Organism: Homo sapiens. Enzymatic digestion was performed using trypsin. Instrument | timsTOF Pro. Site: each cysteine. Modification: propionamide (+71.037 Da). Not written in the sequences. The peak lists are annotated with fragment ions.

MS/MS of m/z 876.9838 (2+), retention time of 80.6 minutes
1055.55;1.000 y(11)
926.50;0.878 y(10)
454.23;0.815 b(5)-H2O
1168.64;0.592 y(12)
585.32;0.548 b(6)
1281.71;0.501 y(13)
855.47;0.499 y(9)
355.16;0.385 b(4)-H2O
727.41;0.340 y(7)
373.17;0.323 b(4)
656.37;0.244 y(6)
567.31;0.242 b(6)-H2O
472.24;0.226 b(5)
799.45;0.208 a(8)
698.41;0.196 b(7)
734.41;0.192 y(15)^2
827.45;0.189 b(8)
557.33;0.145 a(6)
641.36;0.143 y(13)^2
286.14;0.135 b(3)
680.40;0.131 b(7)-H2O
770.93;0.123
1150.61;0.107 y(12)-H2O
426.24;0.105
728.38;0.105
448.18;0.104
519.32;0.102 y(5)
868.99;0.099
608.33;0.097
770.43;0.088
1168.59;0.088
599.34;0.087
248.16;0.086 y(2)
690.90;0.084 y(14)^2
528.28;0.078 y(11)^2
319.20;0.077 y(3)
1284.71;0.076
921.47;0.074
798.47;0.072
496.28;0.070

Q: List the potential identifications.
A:
1. DVASVLLEAGAAHSLATK - confident